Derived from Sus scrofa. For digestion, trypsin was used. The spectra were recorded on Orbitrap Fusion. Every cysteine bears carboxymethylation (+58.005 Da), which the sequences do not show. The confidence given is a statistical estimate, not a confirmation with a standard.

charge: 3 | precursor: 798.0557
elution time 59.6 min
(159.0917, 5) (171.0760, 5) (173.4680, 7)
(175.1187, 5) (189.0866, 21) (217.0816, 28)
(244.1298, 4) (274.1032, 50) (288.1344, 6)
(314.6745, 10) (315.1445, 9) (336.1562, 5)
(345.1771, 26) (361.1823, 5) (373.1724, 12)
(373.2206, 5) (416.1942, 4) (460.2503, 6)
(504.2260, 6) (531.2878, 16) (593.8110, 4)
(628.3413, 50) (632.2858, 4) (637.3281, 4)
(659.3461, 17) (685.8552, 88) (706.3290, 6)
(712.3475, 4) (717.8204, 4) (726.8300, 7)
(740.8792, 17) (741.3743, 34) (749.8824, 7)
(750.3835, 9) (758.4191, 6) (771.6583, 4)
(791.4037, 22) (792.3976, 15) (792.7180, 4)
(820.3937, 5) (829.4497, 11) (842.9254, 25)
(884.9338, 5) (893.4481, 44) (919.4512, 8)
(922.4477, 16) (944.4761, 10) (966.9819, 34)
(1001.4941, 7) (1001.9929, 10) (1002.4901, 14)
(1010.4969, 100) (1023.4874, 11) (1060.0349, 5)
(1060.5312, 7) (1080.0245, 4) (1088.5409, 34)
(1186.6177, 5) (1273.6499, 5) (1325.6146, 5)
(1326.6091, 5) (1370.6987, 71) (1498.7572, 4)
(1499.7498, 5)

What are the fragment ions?
175.1187 [y1] | 373.2206 [y3] | 460.2503 [y4] | 531.2878 [y5] | 659.3461 [y6] | 758.4191 [y7] | 829.4497 [y8] | 944.4761 [y9] | 1186.6177 [y12] | 593.8110 [y12(2+)] | 1273.6499 [y13] | 637.3281 [y13(2+)] | 1370.6987 [y14] | 685.8552 [y14(2+)] | 1498.7572 [y15] | 749.8824 [y15(2+)] | 842.9254 [y16(2+)] | 893.4481 [y17(2+)] | 966.9819 [y18(2+)] | 1010.4969 [y19(2+)] | 1060.0349 [y20(2+)] | 1088.5409 [y21(2+)] | 217.0816 [b2] | 274.1032 [b3] | 373.1724 [b4] | 740.8792 [y15-H2O(2+)] | 884.9338 [y17-NH3(2+)] | 1001.4941 [y19-H2O(2+)] | 1001.9929 [y19-NH3(2+)] | 1080.0245 [y21-NH3(2+)] | 189.0866 [a2] | 345.1771 [a4] | 244.1298 [int(KD)] | 288.1344 [int(TW)] | 315.1445 [int(WQ)] | 336.1562 [int(SFT)] | 416.1942 [int(TWQ)] | 159.0917 [imm. W] | 750.3835 [y15(2+) iso1] | 1002.4901 [y19-NH3(2+) iso1] | 1060.5312 [y20(2+) iso1] | 1499.7498 [y15 iso1]

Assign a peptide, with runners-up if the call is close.
SEGVSFTWQPSGGKDAVQASPTR 0.99

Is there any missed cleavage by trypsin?
Cleavage was missed after K14, for a total of 1.

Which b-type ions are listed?
b2, b3 and b4.

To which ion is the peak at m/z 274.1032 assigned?
What appears at m/z 274.1032 is b3, namely the first 3 residues (SEG), charge 1+.

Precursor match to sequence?
Error in ppm: -0.1 (calculated m/z 798.0558).